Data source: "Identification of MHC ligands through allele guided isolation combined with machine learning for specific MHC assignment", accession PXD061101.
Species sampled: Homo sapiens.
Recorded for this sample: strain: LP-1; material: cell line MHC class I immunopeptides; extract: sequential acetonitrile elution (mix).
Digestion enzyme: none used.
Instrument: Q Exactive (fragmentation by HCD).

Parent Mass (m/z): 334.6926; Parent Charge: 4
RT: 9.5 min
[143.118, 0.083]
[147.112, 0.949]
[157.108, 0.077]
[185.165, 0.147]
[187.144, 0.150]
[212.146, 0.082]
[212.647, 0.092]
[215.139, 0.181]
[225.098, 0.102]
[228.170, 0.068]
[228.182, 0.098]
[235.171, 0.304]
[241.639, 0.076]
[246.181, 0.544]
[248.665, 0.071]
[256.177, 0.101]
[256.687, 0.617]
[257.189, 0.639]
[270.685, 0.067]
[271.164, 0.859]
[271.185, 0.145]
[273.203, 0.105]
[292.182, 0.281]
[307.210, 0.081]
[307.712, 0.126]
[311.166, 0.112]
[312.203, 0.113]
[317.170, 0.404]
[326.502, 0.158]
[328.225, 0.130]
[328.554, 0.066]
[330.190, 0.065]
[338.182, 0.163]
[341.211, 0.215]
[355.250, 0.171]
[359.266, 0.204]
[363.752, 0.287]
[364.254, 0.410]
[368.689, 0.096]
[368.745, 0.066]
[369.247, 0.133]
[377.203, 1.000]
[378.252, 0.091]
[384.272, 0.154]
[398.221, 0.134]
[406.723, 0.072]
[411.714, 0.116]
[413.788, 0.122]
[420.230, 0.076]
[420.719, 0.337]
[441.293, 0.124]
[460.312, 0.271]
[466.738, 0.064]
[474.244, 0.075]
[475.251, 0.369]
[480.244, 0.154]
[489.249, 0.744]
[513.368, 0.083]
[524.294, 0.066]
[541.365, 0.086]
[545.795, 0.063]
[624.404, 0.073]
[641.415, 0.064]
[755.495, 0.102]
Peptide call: RLRDPDSHIVK
How sure: 99%
Competing matches: nothing close
Mods: none; Share of listed intensity explained: 46%; Bond coverage: 6 of 10; Stretches of unproven order: R1-D4, P5-D6
What each peak is: {"147.11": "y(1)", "225.10": "internal SH", "228.17": "y(2)-18", "246.18": "y(2)", "248.67": "y(4)(2+)", "271.16": "b(4)(2+)", "292.18": "y(5)(2+)", "326.50": "b(8)(3+)", "330.19": "precursor-18(4+)", "338.18": "internal SHI", "359.27": "y(3)", "368.69": "b(6)-17(2+)", "377.20": "b(6)(2+)", "398.22": "y(7)(2+)", "411.71": "b(7)-18(2+)", "420.72": "b(7)(2+)", "480.24": "b(8)-18(2+)", "489.25": "b(8)(2+)", "524.29": "b(4)-17", "545.80": "b(9)(2+)"}